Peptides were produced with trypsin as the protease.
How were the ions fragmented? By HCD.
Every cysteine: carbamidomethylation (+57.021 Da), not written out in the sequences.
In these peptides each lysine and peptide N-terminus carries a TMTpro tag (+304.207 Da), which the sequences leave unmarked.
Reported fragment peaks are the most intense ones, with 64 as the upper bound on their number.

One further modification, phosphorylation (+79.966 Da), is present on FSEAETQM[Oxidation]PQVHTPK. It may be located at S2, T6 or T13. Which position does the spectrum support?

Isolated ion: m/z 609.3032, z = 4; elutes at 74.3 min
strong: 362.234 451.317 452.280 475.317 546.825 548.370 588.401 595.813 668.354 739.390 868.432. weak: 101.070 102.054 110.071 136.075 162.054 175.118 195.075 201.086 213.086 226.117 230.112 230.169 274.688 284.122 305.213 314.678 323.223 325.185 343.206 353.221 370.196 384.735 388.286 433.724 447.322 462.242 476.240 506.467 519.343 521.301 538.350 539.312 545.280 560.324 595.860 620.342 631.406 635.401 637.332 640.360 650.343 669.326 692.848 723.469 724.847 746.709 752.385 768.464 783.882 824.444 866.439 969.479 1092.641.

Ion(s) y4++ at 433.724, y7++ at 595.813 and y8++ at 669.326: match for T13, no match for T6. A fit to y7++ at 595.813, b3 at 668.354 and b4 at 739.390 is obtained with T13 and not with S2. The site is T13, and the peptide is written FSEAETQM[Oxidation]PQVHT[Phospho]PK.

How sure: very high, 99%
Interpreted peaks:
548.370	y2
668.354	b3
739.390	b4
595.813	y7++
868.432	b5
546.825	y7-H3PO4++
451.317	y1
452.280	b1
305.213	tag ion
102.054	immonium E
539.312	b2
631.406	y3-H3PO4
620.342	y8-H3PO4++
521.301	b2-H2O
110.071	immonium H
669.326	y8++
230.112	internal TQ
768.464	y4-H3PO4
433.724	y4++
325.185	internal PQV
384.735	y4-H3PO4++
724.847	y9-NH3++
226.117	internal PQ
201.086	internal EA
274.688	y2++
640.360	a3
637.332	y8-CH4SO++
866.439	y4
969.479	b6
101.070	immonium Q
462.242	internal PQVH
1092.641	y7-H3PO4
650.343	b3-H2O
783.882	y10++